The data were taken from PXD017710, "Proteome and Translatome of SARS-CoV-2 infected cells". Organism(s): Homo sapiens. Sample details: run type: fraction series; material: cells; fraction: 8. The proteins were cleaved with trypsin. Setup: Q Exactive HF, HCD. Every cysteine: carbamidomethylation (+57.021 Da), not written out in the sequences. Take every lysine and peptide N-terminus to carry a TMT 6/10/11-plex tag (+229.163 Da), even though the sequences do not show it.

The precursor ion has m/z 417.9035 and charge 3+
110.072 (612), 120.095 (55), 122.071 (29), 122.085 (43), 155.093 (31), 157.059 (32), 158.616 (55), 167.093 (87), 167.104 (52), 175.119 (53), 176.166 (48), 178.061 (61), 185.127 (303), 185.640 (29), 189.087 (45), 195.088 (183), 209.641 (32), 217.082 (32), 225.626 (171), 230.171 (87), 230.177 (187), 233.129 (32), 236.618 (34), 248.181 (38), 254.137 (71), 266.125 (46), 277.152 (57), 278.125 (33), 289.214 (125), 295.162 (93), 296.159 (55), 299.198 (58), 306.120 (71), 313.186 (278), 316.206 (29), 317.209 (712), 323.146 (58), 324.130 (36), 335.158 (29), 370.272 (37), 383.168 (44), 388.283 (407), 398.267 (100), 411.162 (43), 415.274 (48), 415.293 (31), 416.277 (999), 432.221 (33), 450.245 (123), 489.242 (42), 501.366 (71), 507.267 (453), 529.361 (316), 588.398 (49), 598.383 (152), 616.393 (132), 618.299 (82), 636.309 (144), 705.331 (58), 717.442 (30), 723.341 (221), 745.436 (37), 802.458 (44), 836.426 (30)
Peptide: VSLSEGQFR
Confidence: 0.60
Also possible: VSSLEGQFR (0.15)
These differ by one swap of neighbours.
Annotated peaks (top candidate):
mz,ion
175.12,y1
189.09,SE-CO internal
217.08,SE internal
225.63,y3^2
230.17,tag ion
254.14,y4^2
450.25,y3
501.37,a3
507.27,y4
529.36,b3
598.38,b4-H2O
616.39,b4
618.30,y5-H2O
636.31,y5
705.33,y6-H2O
723.34,y6
745.44,b5
802.46,b6
836.43,y7